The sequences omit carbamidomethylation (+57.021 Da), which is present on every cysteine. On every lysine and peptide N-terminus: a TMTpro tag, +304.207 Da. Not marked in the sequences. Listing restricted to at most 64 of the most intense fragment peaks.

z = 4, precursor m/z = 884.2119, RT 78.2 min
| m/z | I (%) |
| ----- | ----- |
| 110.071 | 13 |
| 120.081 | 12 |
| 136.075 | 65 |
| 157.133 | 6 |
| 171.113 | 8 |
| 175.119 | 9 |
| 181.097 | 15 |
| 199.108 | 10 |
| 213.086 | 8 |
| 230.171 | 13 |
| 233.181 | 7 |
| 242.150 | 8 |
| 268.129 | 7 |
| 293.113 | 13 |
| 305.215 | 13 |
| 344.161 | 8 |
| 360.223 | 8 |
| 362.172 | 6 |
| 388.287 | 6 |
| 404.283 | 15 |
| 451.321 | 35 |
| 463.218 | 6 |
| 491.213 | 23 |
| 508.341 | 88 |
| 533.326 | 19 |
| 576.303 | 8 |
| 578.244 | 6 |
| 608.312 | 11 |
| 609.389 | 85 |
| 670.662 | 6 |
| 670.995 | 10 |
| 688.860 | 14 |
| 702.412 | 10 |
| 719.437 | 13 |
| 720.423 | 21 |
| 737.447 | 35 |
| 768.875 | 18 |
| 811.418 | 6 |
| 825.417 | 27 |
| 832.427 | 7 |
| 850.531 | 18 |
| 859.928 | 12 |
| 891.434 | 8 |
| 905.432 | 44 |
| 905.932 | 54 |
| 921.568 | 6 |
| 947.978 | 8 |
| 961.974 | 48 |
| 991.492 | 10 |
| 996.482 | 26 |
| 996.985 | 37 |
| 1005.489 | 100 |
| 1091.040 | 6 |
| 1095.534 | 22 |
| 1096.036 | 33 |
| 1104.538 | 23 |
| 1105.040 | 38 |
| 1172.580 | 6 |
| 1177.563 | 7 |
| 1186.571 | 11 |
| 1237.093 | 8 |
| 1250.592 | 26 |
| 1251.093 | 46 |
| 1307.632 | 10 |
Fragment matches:
b14^2 1005.49
y2 508.34
y3 609.39
immonium Y 136.08
b12^2+i 905.93
b13^2 961.97
b18^2+i 1251.09
b12^2 905.43
b16^2+i 1105.04
b14-NH3^2 996.99
y1 451.32
y4 737.45
b16-NH3^2 1096.04
b11^2 825.42
b14-H2O^2 996.48
b18^2 1250.59
b16^2 1104.54
PTYE internal 491.21
b16-H2O^2 1095.53
y4-NH3 720.42
b2 533.33
b10^2 768.88
y5 850.53
b1 404.28
PT-H2O internal 181.10
b9^2 688.86
y4-H2O 719.44
tag ion 305.22
YE internal 293.11
PT internal 199.11
y4-H2O^2 360.22
b7^2 576.30
LQ internal 242.15
PTY-H2O internal 344.16
PT-CO internal 171.11
b17-NH3^2 1177.56
y6 921.57
PTY internal 362.17
Rank 1: VEPSDRYPQCLCLSPTYELALQTGK (confident, 99%)
Formula: C143[13C]14H251N35[15N]4O48S2
Theoretical neutral mass: 3532.8191 Da
Mass error: -0.2 ppm
Intensity explained: 83%
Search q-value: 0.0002
Protein: ATP-dependent RNA helicase DDX19A (DDX19A, Q9NUU7)
Location: 155-179
Precursor neutral mass: 3532.818 Da
Stretches of unproven order: P3-Y7, P8-Q9, P15-T16, Y17-E18

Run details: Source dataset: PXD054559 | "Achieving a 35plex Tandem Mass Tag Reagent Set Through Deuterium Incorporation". organism=Homo sapiens. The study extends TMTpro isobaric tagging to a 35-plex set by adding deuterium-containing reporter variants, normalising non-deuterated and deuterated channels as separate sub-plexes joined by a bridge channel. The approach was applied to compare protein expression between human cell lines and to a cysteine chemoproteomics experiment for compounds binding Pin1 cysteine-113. Proteolysis: trypsin. Fragmentation method: HCD.